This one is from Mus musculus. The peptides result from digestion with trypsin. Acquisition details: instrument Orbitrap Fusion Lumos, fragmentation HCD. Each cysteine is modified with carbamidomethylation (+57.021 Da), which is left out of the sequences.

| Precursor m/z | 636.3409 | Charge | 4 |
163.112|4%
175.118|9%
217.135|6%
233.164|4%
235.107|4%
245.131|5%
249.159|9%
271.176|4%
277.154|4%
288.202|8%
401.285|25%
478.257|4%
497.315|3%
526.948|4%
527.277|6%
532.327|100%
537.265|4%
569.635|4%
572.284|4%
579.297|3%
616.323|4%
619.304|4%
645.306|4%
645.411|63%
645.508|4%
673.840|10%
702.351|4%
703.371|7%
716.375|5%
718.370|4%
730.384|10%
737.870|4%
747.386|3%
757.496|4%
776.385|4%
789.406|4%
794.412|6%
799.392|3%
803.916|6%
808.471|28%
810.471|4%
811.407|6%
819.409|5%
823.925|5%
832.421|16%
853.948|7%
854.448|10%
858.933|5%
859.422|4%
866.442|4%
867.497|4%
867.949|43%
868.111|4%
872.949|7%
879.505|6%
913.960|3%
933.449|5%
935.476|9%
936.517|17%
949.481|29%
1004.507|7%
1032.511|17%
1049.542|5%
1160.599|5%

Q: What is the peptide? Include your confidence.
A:
* FKEREENVKADIFGAYIMLLR (confidence 0.99)

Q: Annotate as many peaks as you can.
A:
175.118 → y1
217.135 → internal IM-CO
235.107 → internal AY
245.131 → internal IM
249.159 → internal YI-CO
271.176 → y2-NH3
277.154 → internal YI
288.202 → y2
401.285 → y3
532.327 → y4
572.284 → b9-NH3^2
616.323 → b10^2
645.411 → y5
673.840 → b11^2
730.384 → b12^2
803.916 → b13^2
808.471 → y6
819.409 → b6
823.925 → b14-NH3^2
832.421 → b14^2
858.933 → b15-H2O^2
859.422 → b15-NH3^2
867.949 → b15^2
879.505 → y7
933.449 → b7
936.517 → y8
949.481 → b16^2
1004.507 → a8
1032.511 → b8
1160.599 → b9

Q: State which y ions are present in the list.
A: y1, y2, y3, y4, y5, y6, y7 and y8.

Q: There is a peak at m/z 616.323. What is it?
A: Ion: b10^2. m/z: 616.323. Corresponds to the first 10 residues (FKEREENVKA), charge 2+.

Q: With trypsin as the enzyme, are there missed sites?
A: The chain stayed uncut after K2, R4 and K9, which makes 3.